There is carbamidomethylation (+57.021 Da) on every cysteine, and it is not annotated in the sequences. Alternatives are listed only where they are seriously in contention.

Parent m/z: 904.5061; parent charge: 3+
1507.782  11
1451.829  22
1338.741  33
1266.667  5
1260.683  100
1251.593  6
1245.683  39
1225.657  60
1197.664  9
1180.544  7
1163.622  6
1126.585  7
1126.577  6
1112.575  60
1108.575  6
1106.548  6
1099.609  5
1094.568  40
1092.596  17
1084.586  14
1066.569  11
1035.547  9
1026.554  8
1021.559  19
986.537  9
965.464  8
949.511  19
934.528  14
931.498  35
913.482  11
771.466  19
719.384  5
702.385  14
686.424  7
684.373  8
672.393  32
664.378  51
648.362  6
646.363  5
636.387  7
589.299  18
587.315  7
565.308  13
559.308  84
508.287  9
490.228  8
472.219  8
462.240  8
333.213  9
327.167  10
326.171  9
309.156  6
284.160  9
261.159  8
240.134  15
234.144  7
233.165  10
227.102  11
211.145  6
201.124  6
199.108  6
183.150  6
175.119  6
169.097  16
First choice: SLVHAGVPTSYLLIPAASYVLPEVSK
Assignment confidence: 99%
Lower-ranked matches: none in contention
PTMs: none
Formula: C127H203N29O36
Share of listed intensity explained: 74%
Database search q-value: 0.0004
Protein's organism: Cricetulus griseus
Order not fixed by the main ion series: S1-L2, V3-A5, P8-S10, P22-E23, S25-K26
Assignments: 169.097 = int(PA) | 183.150 = int(IP-CO) | 199.108 = int(PT) | 201.124 = b2 | 211.145 = int(IP) | 227.102 = int(PE) | 234.144 = y2 | 240.134 = int(PAA) | 326.171 = int(PEV) | 327.167 = int(PAAS) | 333.213 = y3 | 490.228 = int(PAASY) | 508.287 = b5 | 559.308 = y5 | 565.308 = b6 | 589.299 = int(PAASYV) | 636.387 = a7 | 646.363 = b7-H2O | 664.378 = b7 | 672.393 = y6 | 771.466 = y7 | 931.498 = b10-H2O | 934.528 = y8 | 949.511 = b10 | 1021.559 = y9 | 1092.596 = y10 | 1094.568 = b11-H2O | 1112.575 = b11 | 1163.622 = y11 | 1197.664 = y23-H2O^2+ | 1225.657 = b12 | 1260.683 = y12 | 1338.741 = b13 | 1451.829 = b14

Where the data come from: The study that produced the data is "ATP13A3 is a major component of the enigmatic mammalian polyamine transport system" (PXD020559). Origin (species): Cricetulus griseus. Conditions of this sample: strain: CHO cells; material: cells; extract: membrane fraction. The peptides result from digestion with trypsin. Tandem mass spectra were obtained on Q Exactive HF. Where isotope peaks gave a fragment's charge, it was converted to its singly charged m/z.